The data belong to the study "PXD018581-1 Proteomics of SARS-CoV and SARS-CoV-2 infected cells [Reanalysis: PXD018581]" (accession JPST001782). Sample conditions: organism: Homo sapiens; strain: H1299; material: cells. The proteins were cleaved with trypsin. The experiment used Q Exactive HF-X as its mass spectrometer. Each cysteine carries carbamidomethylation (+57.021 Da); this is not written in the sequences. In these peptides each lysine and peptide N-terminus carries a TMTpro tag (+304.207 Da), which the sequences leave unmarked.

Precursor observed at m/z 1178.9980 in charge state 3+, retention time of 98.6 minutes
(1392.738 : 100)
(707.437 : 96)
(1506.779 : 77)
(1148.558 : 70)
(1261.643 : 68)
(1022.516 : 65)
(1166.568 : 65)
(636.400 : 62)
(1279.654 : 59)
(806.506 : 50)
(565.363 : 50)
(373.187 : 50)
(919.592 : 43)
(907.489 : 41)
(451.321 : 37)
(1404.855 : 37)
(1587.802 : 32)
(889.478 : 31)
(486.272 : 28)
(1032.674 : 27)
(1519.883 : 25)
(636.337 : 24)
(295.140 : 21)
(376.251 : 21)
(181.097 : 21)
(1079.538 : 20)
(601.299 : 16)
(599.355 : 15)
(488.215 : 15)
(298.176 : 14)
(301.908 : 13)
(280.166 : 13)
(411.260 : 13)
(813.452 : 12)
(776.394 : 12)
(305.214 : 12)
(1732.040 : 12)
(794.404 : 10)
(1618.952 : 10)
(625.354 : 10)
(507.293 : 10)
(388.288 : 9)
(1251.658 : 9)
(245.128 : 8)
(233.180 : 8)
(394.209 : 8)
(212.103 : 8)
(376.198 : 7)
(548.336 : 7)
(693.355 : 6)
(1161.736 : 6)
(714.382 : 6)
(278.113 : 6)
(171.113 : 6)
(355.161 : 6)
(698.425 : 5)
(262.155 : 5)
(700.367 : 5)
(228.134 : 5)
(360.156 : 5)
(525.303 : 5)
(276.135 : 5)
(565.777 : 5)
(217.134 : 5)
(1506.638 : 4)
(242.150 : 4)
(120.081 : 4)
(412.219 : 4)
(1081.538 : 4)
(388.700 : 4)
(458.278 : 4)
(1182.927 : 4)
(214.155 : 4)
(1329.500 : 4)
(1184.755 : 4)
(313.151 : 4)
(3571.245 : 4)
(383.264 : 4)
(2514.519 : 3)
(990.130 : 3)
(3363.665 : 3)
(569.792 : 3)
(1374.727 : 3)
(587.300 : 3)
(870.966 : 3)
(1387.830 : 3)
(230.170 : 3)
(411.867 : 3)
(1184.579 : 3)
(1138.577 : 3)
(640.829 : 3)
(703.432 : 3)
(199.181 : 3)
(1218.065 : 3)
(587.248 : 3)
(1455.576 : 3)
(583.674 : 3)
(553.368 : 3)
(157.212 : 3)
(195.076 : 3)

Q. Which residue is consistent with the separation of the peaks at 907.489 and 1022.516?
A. A gap of 115.027 fits aspartate (D), residue mass 115.027.

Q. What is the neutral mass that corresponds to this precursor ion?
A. By the relation M = (m/z − 1.00728) × 3, M is 3533.972 Da.

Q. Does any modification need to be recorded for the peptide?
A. No, none.

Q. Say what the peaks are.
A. {"y1": 451.321, "y2": 565.363, "y3": 636.400, "y4": 707.437, "y5": 806.506, "y6": 919.592, "y7": 1032.674, "y10": 1404.855, "y11": 1519.883, "y12": 1618.952, "y13": 1732.040, "b1": 376.251, "b2": 507.293, "b3": 636.337, "b4": 693.355, "b5": 794.404, "b6": 907.489, "b7": 1022.516, "b8": 1079.538, "b9": 1166.568, "b10": 1279.654, "b11": 1392.738, "b12": 1506.779, "y2-17": 548.336, "y10-17": 1387.830, "b5-18": 776.394, "b6-18": 889.478, "b9-18": 1148.558, "b10-18": 1261.643, "b11-18": 1374.727, "a9": 1138.577, "a10": 1251.658, "internal VA": 171.113, "internal NP": 212.103, "internal QI-28": 214.155, "internal PF-28": 217.134, "internal IN": 228.134, "internal QI": 242.150, "internal PF": 245.128, "internal FQ": 276.135, "internal PTV-18": 280.166, "internal NPT-18": 295.140, "internal PTV": 298.176, "internal NPT": 313.151, "internal DPF": 360.156, "internal PFQ": 373.187, "internal PTVI": 411.260, "internal NPTV": 412.219, "internal PFQI": 486.272, "internal DPFQ": 488.215, "internal PFQIL": 599.355, "internal PTVIVD": 625.354, "internal PFQILV": 698.425, "imm. F": 120.081, "whole tag": 305.214}

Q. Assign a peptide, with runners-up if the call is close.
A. AMEGTIDGSLINPTVIVDPFQILVAANK
Confidence in the match: confident

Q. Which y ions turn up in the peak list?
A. y1, y2, y3, y4, y5, y6, y7, y10, y11, y12 and y13.